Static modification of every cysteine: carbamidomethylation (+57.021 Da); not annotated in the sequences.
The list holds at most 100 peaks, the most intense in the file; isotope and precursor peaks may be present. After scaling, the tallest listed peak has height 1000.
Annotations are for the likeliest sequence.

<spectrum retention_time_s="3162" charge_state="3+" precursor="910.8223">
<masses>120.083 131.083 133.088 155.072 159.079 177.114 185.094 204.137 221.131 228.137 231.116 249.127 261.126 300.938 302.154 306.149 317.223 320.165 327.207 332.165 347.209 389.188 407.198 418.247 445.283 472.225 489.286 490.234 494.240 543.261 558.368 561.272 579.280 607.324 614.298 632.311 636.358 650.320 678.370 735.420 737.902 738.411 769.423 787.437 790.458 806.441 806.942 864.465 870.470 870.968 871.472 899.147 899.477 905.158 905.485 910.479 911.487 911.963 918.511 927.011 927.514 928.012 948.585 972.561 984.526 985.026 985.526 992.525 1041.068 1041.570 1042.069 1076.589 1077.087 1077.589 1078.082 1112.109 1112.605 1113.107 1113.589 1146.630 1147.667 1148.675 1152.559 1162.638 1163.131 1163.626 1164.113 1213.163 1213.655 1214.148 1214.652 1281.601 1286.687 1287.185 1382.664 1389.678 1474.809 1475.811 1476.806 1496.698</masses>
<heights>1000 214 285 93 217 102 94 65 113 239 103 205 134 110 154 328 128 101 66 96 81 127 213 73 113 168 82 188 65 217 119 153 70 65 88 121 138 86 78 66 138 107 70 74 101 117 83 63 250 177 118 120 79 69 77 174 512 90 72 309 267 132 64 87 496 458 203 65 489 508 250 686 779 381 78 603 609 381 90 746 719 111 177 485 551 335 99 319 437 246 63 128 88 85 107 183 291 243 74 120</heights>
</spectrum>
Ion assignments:
204.137  y2 +GK
317.223  y3 +L
445.283  y4 +Q
558.368  y5 +I
787.437  y7 +ND
972.561  y9 +GK
1474.809  y13
737.902  y13++
806.441  y14++ +H
870.470  y16++ +GA
927.011  y17++ +L
984.526  y18++ +D
1041.068  y19++ +I
1076.589  y20++ +A
1112.109  y21++ +A
1162.638  y22++ +T
1213.163  y23++ +T
1286.687  y24++ +F
159.079  b2 +SA
306.149  b3 +F
407.198  b4 +T
579.280  b6 +TA
650.320  b7 +A
769.423  y7-H2O
389.188  b4-H2O
490.234  b5-H2O
561.272  b6-H2O
632.311  b7-H2O
131.083  a2
221.131  int(FT-CO)
231.116  int(FT-H2O)
249.127  int(FT)
302.154  int(AFT-H2O)
320.165  int(AFT)
120.083  imm F
806.942  y14++ 13C
870.968  y16++ 13C
871.472  y16++ 13C2
927.514  y17++ 13C
928.012  y17++ 13C2
985.026  y18++ 13C
985.526  y18++ 13C2
1041.570  y19++ 13C
1042.069  y19++ 13C2
1077.087  y20++ 13C
1077.589  y20++ 13C2
1078.082  y20++ 13C3
1112.605  y21++ 13C
1113.107  y21++ 13C2
1163.131  y22++ 13C
1163.626  y22++ 13C2
1213.655  y23++ 13C
1214.148  y23++ 13C2
1214.652  y23++ 13C3
1287.185  y24++ 13C
1475.811  y13 13C
1476.806  y13 13C2
Best match: SAFTTAAIDLGAHPEYLGKNDIQLGK (very strong, 99%)
Modifications: none; Elemental formula: C122H192N32O39; Precursor error: +15.6 ppm; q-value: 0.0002; Source protein: Ornithine carbamoyltransferase (argF, A0AAW9K323); Organism: Carnobacterium maltaromaticum

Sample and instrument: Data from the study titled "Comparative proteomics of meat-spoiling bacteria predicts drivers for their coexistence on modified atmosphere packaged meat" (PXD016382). Sample conditions: material: bacterial cells; medium: meat simulation medium; time: exponential growth phase. The digest was prepared with trypsin. Which instrument and fragmentation? Q Exactive HF-X and HCD.